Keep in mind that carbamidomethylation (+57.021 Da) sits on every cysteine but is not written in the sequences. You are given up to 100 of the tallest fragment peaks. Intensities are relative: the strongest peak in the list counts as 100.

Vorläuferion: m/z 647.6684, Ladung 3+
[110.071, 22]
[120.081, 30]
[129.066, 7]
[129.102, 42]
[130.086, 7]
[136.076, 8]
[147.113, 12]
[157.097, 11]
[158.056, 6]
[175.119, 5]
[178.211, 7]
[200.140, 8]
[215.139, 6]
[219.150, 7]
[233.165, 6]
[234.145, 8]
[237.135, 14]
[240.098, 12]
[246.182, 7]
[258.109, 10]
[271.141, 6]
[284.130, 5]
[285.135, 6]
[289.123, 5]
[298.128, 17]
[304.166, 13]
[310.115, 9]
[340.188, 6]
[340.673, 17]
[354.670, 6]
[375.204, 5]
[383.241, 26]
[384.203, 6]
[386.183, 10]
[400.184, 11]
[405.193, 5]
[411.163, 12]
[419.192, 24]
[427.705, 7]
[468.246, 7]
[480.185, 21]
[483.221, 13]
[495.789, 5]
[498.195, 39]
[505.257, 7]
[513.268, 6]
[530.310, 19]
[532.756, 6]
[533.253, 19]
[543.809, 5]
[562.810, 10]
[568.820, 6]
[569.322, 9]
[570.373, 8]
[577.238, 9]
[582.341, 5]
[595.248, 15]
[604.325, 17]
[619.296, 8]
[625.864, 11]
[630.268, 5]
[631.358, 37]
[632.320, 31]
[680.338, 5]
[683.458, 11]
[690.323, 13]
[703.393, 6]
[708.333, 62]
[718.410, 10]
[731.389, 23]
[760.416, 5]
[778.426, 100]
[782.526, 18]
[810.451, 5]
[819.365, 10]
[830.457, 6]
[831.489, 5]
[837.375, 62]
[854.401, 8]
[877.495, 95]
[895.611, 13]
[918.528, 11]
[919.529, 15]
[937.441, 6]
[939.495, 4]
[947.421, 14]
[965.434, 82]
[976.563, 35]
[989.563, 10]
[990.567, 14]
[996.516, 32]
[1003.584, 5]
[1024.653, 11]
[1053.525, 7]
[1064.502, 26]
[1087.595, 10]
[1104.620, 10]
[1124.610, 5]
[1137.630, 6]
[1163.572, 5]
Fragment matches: 147.113 is y1 +K; 246.182 is y2 +V; 383.241 is y3 +H; 530.310 is y4 +F; 631.358 is y5 +T; 778.426 is y6 +F; 877.495 is y7 +V; 976.563 is y8 +V; 1104.620 is y9 +Q; 310.115 is b3 +N(+0.98)GH; 411.163 is b4 +T; 498.195 is b5 +S; 595.248 is b6 +P; 298.128 is b6^2; 708.333 is b7 +L; 354.670 is b7^2; 837.375 is b8 +E; 419.192 is b8^2; 965.434 is b9 +Q; 483.221 is b9^2; 1064.502 is b10 +V; 532.756 is b10^2; 1163.572 is b11 +V; 129.102 is y1-H2O; 130.086 is y1-NH3; 760.416 is y6-H2O; 1087.595 is y9-NH3; 543.809 is y9-H2O^2; 480.185 is b5-H2O; 577.238 is b6-H2O; 289.123 is b6-H2O^2; 690.323 is b7-H2O; 819.365 is b8-H2O; 947.421 is b9-H2O; 680.338 is a7; 937.441 is a9; 237.135 is HV internal; 240.098 is EQ-H2O internal; 258.109 is EQ internal; 285.135 is FH internal; 340.188 is PLE internal; 384.203 is FHV internal; 386.183 is TFH internal; 468.246 is PLEQ internal; 533.253 is FTFH internal; 110.071 is Imm-H; 120.081 is Imm-F
Suggested sequence: N(+0.98)GHTSPLEQVVFTFHVK
Confidence: 99%
Formula: C89H133N23O26
Stretches of unproven order: N1-H3

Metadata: This one is from Borreliella burgdorferi. Sample conditions: run type: fraction series; strain: B31-5A4; extract: total proteome, high pH reversed-phase fractionation; fraction: fraction 12.